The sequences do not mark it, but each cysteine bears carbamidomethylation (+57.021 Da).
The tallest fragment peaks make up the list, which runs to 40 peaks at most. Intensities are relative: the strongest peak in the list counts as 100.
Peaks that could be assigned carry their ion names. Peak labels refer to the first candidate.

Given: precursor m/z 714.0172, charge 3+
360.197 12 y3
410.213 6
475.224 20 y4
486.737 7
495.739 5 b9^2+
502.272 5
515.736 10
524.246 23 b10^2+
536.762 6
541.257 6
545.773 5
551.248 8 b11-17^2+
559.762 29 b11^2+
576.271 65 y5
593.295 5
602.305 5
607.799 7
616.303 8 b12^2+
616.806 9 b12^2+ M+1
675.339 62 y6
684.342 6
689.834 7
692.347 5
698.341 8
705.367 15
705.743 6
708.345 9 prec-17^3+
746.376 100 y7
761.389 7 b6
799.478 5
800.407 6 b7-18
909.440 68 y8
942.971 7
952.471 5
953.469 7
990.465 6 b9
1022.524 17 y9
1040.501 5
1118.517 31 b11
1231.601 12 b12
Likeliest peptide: FRDITQGGDGALYAVTDQGR (99%)
Bond coverage: 10 of 19 | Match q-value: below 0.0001

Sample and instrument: Species: Flavobacterium sp. F52. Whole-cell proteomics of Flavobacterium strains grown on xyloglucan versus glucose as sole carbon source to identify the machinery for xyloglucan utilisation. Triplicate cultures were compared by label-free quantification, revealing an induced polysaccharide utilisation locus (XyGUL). Experimental condition: strain: DSM2064 (UW101); material: whole cells; medium: minimal A medium with glucose. Digestion: trypsin. These spectra were measured on Orbitrap Fusion.